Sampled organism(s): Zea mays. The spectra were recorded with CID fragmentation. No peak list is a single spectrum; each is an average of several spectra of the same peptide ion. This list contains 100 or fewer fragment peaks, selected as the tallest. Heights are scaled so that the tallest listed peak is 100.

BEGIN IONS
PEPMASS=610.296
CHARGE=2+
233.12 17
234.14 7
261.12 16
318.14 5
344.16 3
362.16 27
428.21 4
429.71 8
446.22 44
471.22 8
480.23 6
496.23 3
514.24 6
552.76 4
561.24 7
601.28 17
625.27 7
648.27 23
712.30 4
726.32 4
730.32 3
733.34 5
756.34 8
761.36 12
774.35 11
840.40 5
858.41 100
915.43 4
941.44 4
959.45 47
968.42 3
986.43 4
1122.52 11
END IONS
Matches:
  PYTPISDPDSK - very high
Calculated monoisotopic mass: 1218.5768 Da
Order not fixed by the main ion series: P8-D9, S10-K11
Labelled peaks: 233.12 a2; 234.14 y2; 261.12 b2; 344.16 b3-H2O; 362.16 b3; 428.21 y4-H2O; 429.71 y8^2; 446.22 y4; 471.22 y9-H2O^2; 480.23 y9^2; 552.76 y10-H2O^2; 561.24 y5; 601.28 prec-H2O^2; 625.27 PISDPD internal; 648.27 y6; 756.34 b7-H2O; 761.36 y7; 774.35 b7; 840.40 y8-H2O; 858.41 y8; 941.44 y9-H2O; 959.45 y9; 968.42 b9-H2O; 986.43 b9; 1122.52 y10